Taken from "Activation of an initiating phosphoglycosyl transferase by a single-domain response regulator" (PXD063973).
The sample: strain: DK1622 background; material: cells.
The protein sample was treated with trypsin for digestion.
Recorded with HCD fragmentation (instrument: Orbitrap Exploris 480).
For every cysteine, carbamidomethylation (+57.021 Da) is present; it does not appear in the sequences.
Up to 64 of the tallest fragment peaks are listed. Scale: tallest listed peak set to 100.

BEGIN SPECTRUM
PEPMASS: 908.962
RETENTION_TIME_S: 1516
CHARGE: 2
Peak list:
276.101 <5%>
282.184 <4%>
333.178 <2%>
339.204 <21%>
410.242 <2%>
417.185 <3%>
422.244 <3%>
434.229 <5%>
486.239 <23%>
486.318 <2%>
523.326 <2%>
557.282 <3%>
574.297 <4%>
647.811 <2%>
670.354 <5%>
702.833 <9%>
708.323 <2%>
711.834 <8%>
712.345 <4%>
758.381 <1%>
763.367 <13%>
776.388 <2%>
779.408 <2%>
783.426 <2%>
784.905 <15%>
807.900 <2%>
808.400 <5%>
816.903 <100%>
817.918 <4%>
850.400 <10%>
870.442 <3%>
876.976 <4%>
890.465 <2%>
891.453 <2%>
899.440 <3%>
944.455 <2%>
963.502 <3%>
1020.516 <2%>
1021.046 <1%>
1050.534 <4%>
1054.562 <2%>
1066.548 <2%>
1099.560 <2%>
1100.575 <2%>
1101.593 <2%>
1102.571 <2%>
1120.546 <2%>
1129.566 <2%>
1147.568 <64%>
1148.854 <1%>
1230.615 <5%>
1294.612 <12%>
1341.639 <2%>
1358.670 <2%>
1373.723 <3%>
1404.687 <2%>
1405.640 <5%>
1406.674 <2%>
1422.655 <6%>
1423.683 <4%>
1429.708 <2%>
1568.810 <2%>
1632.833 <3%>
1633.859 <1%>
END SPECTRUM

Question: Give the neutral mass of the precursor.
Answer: Using (m/z − 1.00728) × 2, the mass is 1815.909 Da.

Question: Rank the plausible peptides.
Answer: AIPIQM[Oxidation]PSLSPTMTEGK (prob. 99%)

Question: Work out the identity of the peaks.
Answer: {"y15++": 816.903, "y11": 1147.568, "internal-PIQM[Oxidation]": 486.239, "internal-PIQ": 339.204, "y15-CH4SO++": 784.905, "y7": 763.367, "y12": 1294.612, "y8": 850.400, "y13-H2O++": 702.833, "y13++": 711.834, "y13": 1422.655, "y15-NH3++": 808.400, "b6": 670.354, "internal-QM[Oxidation]": 276.101, "y13-NH3": 1405.640, "y4": 434.229, "y10": 1050.534, "b3": 282.184, "y11++": 574.297, "y8-NH3++": 417.185, "y15-H2O++": 807.900, "y13-CH4SO": 1358.670, "y12++": 647.811, "y15-CH4SO": 1568.810, "b5": 523.326, "y3": 333.178, "y11-H2O": 1129.566, "b10": 1054.562}

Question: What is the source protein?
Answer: Acetyltransferase component of pyruvate dehydrogenase complex (pdhC, Q1D8Y6), residues 2 to 18.

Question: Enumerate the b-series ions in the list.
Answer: b3, b5, b6 and b10.

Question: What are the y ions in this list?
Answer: y3, y4, y7, y8, y10, y11, y12, y13 and y15.

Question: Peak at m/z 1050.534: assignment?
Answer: m/z 1050.534 corresponds to y10, i.e. the last 10 residues (SLSPTMTEGK), charge 1+.